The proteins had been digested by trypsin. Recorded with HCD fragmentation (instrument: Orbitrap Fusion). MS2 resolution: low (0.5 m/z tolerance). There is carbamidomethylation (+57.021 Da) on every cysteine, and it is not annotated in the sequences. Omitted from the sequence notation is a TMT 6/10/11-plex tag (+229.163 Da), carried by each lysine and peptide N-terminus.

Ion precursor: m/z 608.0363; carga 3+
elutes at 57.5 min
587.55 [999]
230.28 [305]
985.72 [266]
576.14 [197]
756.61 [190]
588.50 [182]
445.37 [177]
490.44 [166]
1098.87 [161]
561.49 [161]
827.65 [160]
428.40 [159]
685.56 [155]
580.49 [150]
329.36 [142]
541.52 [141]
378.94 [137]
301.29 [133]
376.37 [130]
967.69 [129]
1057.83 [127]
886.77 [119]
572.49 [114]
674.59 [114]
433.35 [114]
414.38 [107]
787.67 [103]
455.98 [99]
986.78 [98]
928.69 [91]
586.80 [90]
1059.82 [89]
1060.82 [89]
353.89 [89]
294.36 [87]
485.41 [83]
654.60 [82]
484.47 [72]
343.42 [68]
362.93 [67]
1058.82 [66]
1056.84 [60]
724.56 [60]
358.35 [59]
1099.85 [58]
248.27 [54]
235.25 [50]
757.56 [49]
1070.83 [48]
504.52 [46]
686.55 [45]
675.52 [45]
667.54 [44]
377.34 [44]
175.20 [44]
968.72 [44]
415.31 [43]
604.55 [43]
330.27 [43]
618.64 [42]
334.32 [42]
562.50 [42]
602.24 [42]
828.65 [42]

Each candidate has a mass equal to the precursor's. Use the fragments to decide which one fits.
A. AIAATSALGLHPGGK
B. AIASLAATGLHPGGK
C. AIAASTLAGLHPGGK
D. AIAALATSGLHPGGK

Selected: B, AIASLAATGLHPGGK. b and y ions matched in the spectrum: 15 for A, 18 for B, 14 for C and 15 for D.

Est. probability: 99%
What each peak is: 294.36 y4 2+, 301.29 b1, 358.35 y1-H2O, 362.93 y5 2+, 376.37 y1, 377.34 y1 M+1, 414.38 b2 or b7 2+, 433.35 y2, 455.98 b8-H2O 2+, 484.47 b9-H2O 2+, 485.41 b3, 490.44 y3, 572.49 b4, 587.55 y4, 588.50 y4 M+1, 602.24 precursor-H2O 3+, 618.64 b11 2+, 685.56 b5, 724.56 y5, 756.61 b6, 757.56 b6 M+1, 827.65 b7, 828.65 b7 M+1, 928.69 b8, 967.69 b9-H2O, 968.72 b9-H2O M+1, 985.72 b9, 986.78 b9 M+1, 1098.87 b10, 1099.85 b10 M+1